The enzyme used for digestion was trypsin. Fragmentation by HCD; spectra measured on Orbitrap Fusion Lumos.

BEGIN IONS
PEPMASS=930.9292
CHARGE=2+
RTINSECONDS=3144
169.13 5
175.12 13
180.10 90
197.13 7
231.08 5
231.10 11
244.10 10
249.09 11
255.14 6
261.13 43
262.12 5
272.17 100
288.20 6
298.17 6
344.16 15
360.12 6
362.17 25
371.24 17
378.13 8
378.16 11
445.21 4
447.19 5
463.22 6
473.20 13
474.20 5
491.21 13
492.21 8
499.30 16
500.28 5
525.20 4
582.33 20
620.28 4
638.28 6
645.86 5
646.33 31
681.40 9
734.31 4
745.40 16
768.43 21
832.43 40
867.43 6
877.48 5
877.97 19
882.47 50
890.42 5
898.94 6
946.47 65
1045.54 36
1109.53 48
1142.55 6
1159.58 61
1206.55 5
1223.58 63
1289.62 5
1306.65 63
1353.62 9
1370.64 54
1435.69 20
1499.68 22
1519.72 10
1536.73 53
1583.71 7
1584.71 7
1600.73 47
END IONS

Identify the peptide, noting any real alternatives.
LM[Oxidation]TEFNYNSVM[Oxidation]QVPR
Confidence in the match: 99%

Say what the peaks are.
175.12  y1+
197.13  b2-CH4SO+
231.08  internal-M[Oxidation]T-H2O
231.10  internal-TE
249.09  internal-M[Oxidation]T
255.14  y2-NH3+
261.13  b2+
262.12  internal-FN
272.17  y2+
298.17  b3-CH4SO+
344.16  b3-H2O+
360.12  internal-M[Oxidation]TE-H2O
362.17  b3+
371.24  y3+
378.13  internal-M[Oxidation]TE
378.16  internal-TEF
463.22  a4+
473.20  b4-H2O+
491.21  b4+
492.21  internal-TEFN
499.30  y4+
525.20  internal-M[Oxidation]TEF
582.33  y5-CH4SO+
620.28  b5-H2O+
638.28  b5+
646.33  y5+
681.40  y6-CH4SO+
734.31  b6-H2O+
745.40  y6+
768.43  y7-CH4SO+
832.43  y7+
882.47  y8-CH4SO+
898.94  precursor-CH4SO++
946.47  y8+
1045.54  y9-CH4SO+
1109.53  y9+
1159.58  y10-CH4SO+
1206.55  y10-NH3+
1223.58  y10+
1306.65  y11-CH4SO+
1353.62  y11-NH3+
1370.64  y11+
1435.69  y12-CH4SO+
1499.68  y12+
1536.73  y13-CH4SO+
1583.71  y13-NH3+
1584.71  y13-NH3+ isotope
1600.73  y13+

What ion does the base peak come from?
m/z 272.17 is identified as y2+, representing the last 2 residues (PR), charge 1+.